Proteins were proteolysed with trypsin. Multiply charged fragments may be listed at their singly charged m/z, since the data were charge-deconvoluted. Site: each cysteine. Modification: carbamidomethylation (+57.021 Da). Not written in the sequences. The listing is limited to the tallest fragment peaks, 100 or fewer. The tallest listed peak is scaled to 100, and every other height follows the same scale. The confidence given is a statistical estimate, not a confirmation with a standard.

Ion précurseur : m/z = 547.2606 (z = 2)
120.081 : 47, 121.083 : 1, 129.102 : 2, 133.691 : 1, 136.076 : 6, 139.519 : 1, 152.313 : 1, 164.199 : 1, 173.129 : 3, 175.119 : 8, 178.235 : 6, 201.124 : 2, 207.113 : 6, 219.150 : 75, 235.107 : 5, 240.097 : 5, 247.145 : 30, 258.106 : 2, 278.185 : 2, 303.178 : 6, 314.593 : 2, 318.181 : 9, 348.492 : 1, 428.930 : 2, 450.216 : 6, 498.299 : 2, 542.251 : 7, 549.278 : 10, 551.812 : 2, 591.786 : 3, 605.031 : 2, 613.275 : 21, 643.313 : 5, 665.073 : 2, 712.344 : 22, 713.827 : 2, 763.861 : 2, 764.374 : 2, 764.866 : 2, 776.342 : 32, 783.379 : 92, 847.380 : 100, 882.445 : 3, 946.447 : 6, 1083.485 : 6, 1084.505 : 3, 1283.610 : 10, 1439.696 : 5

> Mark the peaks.
m/z 175.119: y1
m/z 303.178: y2
m/z 450.216: y3
m/z 613.275: y4
m/z 776.342: y5
m/z 847.380: y6
m/z 946.447: y7
m/z 247.145: b2
m/z 318.181: b3
m/z 549.278: y4-CH4SO
m/z 712.344: y5-CH4SO
m/z 783.379: y6-CH4SO
m/z 882.445: y7-CH4SO
m/z 219.150: a2
m/z 207.113: internal AY-CO
m/z 235.107: internal AY
m/z 120.081: imm(F)
m/z 136.076: imm(Y)
m/z 121.083: imm(F) isotope

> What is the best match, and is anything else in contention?
FVAYYM(ox)QR [99%]

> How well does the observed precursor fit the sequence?
Since the calculated m/z is 547.2604, the error works out to +0.4 ppm.